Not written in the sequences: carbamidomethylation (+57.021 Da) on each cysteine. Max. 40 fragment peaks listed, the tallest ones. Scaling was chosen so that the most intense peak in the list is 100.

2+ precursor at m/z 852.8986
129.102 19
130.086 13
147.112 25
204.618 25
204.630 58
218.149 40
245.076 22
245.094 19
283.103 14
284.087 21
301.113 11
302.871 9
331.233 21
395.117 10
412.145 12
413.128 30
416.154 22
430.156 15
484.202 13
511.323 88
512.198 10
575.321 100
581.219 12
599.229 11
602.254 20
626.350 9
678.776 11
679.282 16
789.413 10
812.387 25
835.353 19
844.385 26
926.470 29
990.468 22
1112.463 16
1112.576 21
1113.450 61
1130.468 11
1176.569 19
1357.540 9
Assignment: QGDEVSVHYDPM[Oxidation]IAK
Assignment confidence: 99%
PTMs: oxidation on M12
Elemental formula: C73H113N19O26S
Monoisotopic mass: 1703.7825 Da
Backbone bonds with an ion: 8 of 14
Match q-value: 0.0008
From protein: Methylcrotonoyl-CoA carboxylase subunit alpha, mitochondrial (Mccc1, Q99MR8)
Protein's organism: Mus musculus
Precursor neutral mass: 1703.783 Da
Stretches of unproven order: Q1-D3, S6-V7, H8-D10, P11-M12
Assigned peaks: 129.102 = y1-H2O, 130.086 = y1-NH3, 147.112 = y1, 218.149 = y2, 245.076 = internal DE, 245.094 = internal PM[Oxidation], 283.103 = b3-H2O, 284.087 = b3-NH3, 301.113 = b3, 331.233 = y3, 412.145 = b4-H2O, 413.128 = b4-NH3, 416.154 = internal HYD, 430.156 = b4, 511.323 = y5-CH4SO, 512.198 = b5-NH3, 575.321 = y5, 599.229 = b6-NH3, 626.350 = y6-CH4SO, 678.776 = b12-H2O 2+, 679.282 = b12-H2O 2+ 13C, 789.413 = y7-CH4SO, 835.353 = b8-NH3, 844.385 = parent-NH3 2+, 926.470 = y8-CH4SO, 990.468 = y8, 1112.463 = b10-H2O, 1112.576 = y10-CH4SO, 1113.450 = b10-NH3, 1130.468 = b10, 1176.569 = y10, 1357.540 = b12-NH3

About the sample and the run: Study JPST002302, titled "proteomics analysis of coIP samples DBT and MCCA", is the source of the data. Organism(s): Mus musculus. The sample: genotype: wild type; treatment: anti-MCCA antibody pull-down. Enzymatic digestion was performed using trypsin. Acquisition: HCD on Q Exactive.